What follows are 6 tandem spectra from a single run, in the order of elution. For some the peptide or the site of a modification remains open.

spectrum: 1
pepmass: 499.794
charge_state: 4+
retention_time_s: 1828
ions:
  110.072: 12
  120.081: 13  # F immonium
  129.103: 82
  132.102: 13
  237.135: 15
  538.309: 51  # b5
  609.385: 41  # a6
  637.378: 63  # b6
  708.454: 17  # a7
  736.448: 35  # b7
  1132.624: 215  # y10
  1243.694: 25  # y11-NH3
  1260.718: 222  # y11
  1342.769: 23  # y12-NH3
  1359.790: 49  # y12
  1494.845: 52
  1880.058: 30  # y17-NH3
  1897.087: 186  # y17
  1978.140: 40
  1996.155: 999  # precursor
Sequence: VPRGQVVKGSVFLRNPSR - high, 90%

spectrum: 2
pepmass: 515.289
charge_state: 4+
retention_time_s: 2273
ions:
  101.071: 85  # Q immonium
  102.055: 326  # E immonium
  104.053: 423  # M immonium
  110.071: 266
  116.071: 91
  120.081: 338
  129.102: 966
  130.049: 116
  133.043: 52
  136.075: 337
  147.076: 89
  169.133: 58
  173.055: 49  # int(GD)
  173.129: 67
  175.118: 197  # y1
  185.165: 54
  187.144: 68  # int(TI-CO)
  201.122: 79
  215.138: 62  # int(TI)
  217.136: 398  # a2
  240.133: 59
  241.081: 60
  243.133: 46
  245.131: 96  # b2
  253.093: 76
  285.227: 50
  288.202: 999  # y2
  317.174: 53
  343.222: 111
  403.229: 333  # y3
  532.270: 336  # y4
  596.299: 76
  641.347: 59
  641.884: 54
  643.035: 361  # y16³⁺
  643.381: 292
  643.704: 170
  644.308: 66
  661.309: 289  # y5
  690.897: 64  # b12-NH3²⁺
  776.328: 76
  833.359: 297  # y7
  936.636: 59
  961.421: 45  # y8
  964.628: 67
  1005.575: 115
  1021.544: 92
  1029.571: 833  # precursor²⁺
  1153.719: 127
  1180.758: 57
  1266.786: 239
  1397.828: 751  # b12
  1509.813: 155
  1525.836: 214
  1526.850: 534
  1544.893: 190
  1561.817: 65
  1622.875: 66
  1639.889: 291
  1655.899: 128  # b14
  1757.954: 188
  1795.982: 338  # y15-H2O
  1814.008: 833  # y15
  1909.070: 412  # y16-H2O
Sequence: MLLRIKKTIQGDEEDLR - very high, 99%

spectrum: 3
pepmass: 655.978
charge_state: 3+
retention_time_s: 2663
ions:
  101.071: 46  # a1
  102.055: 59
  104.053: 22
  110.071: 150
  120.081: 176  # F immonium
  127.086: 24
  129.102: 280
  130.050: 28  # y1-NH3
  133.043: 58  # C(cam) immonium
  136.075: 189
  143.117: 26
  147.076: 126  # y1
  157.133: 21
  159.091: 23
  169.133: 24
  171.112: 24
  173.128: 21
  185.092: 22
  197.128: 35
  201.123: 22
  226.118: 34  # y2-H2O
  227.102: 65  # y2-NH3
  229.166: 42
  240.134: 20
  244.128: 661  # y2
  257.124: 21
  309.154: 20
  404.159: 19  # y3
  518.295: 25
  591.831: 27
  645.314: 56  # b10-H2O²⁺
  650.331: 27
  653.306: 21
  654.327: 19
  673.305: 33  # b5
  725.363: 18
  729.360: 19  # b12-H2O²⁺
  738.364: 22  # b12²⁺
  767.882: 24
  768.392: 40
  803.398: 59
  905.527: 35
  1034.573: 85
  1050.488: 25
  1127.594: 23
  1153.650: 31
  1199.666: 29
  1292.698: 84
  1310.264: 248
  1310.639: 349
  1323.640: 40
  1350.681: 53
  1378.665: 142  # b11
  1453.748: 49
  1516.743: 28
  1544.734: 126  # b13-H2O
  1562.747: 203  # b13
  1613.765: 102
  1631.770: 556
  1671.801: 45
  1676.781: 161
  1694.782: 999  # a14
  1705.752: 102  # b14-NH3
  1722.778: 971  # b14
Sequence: QRDC(+57.02)IPFFRSAPSC(+57.02)PQ - high, 90%

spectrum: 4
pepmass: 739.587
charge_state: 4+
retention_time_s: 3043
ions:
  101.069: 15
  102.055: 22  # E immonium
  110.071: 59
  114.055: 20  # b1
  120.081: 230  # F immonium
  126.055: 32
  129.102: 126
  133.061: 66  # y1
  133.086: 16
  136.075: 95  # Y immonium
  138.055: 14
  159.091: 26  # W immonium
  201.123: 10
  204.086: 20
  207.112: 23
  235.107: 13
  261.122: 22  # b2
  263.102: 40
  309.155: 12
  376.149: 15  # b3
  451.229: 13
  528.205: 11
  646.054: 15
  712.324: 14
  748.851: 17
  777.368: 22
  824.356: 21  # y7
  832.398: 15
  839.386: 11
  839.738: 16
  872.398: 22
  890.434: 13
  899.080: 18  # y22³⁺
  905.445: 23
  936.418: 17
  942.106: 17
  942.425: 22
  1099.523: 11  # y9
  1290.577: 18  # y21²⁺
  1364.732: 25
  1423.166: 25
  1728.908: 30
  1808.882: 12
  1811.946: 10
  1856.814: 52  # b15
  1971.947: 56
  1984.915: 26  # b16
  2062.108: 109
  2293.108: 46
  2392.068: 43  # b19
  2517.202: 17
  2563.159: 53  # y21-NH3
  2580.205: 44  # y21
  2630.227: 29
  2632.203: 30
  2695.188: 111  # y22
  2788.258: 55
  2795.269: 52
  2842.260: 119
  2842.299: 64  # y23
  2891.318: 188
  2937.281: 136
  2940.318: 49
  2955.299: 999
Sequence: (+42.01)-AFDSTWKVDRSENYDKFMEKM(+15.99)GVN - low, 50% or (+42.01)-AFDSTWKVDRSENYDKFM(+15.99)EKMGVN - low, 40%
Localization is not certain.

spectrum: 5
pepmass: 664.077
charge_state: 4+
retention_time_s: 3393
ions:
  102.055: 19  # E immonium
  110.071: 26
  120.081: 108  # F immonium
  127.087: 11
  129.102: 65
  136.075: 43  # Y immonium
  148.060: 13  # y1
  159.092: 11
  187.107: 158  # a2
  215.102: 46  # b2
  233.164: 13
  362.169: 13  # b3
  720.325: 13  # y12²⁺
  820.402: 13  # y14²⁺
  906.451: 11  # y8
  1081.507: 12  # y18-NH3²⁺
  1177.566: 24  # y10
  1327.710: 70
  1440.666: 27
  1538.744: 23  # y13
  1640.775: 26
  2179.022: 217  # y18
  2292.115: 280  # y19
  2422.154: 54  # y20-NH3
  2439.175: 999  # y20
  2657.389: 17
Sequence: DVFIGRYYTVFDRDNNRVGFAE - high, 90%

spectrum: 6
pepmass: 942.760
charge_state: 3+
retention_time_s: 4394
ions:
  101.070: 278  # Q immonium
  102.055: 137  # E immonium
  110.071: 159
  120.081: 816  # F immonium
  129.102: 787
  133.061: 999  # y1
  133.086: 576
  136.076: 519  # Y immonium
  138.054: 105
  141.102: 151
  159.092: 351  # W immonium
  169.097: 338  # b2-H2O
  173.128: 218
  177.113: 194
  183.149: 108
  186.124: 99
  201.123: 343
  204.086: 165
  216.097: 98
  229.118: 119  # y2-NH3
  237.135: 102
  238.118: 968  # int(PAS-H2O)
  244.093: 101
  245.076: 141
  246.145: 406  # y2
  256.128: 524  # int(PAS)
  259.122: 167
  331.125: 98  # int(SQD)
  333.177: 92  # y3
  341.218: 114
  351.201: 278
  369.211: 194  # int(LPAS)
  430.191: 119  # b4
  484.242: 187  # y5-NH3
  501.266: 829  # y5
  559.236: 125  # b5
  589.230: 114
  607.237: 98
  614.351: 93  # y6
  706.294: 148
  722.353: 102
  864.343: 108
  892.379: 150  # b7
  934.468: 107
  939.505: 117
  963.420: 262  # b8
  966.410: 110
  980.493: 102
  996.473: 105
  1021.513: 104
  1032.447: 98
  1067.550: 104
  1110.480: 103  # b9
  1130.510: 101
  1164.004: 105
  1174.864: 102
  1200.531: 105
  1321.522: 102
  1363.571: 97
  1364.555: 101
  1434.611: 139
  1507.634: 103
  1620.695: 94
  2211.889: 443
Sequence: VSQDEFWAFSYDEMAKYDLPASIN - high, 90%

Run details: Sample origin: Homo sapiens. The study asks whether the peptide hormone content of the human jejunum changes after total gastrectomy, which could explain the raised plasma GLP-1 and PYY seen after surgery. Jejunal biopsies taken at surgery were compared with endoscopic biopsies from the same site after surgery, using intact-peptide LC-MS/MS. Conditions of this sample: material: jejunum biopsy tissue; extract: peptides, guanidine HCl homogenate, acetonitrile precipitation, HLB solid phase extraction, reduced and alkylated. The peptides under study were measured in the absence of a protease digestion step. Which instrument? Q Exactive.